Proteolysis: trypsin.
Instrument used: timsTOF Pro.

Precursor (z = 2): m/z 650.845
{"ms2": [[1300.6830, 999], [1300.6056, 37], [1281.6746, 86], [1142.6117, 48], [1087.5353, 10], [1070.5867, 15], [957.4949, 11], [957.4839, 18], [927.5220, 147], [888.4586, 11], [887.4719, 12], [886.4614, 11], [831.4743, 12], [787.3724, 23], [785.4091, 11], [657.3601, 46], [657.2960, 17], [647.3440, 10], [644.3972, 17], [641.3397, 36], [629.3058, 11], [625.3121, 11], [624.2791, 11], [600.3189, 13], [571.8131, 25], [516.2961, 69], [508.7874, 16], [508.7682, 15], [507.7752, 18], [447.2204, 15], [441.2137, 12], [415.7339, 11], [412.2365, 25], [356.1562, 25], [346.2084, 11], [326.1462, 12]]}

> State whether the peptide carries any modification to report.
No, none to report.

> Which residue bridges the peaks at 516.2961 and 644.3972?
Here the gap is 128.1011, a match for lysine (K) with its residue mass of 128.0950.

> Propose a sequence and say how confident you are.
TGGASPWKPMLR
How sure: 99%

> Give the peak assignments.
| m/z | ion |
|---|---|
| 356.1562 | b5-H2O |
| 412.2365 | internal PWK |
| 415.7339 | y6++ |
| 507.7752 | y8++ |
| 516.2961 | y4 |
| 571.8131 | y10++ |
| 600.3189 | y11++ |
| 629.3058 | a7 |
| 644.3972 | y5 |
| 657.2960 | b7 |
| 785.4091 | b8 |
| 927.5220 | y7 |
| 1142.6117 | y10 |
| 1300.6830 | precursor |
Apparently also in the isolation window: IDLATQPIGQDK, 2+, precursor 649.85. Ions: y4 447.2204, y6 657.3601, y8 886.4614, y9 957.4949, y10 1070.5867